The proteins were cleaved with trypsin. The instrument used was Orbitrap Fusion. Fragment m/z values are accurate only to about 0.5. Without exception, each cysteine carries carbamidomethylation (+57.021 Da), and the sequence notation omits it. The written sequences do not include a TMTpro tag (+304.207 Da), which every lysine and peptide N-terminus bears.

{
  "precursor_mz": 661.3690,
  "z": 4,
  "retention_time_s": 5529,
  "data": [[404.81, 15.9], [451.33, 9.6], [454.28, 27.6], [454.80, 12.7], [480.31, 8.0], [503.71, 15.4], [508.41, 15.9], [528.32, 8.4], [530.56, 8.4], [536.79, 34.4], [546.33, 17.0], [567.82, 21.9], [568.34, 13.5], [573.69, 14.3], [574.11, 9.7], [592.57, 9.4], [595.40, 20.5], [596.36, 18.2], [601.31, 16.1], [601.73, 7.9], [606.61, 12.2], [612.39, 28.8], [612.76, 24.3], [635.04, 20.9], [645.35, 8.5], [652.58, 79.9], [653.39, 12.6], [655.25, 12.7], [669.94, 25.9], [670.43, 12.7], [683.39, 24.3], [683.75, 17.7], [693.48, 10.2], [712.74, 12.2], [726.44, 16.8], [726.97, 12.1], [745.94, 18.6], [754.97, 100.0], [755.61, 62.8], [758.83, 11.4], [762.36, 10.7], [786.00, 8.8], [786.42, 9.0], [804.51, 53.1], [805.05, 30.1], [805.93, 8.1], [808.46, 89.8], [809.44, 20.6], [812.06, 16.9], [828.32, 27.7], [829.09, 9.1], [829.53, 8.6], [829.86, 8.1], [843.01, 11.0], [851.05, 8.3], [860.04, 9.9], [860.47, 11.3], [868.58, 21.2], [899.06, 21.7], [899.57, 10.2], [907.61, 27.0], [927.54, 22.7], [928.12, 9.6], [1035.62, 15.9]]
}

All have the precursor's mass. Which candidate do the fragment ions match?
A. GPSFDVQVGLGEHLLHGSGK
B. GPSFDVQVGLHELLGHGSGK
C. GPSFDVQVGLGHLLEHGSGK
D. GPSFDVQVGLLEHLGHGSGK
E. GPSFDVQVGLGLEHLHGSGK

B - GPSFDVQVGLHELLGHGSGK.

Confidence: 0.99
Assigned peaks:
451.33	y1
508.41	y2
595.40	y3
652.58	y4
480.31	y7 2+
601.73	y9 2+
669.94	y10 2+
726.44	y11 2+
754.97	y12 2+
804.51	y13 2+
868.58	y14 2+
546.33	b3
693.48	b4
808.46	b5
907.61	b6
1035.62	b7
786.00	b12 2+
899.06	b14 2+
927.54	b15 2+
528.32	b3-H2O
536.79	y13 3+ or y8 2+
653.39	y4 isotope
809.44	b5 isotope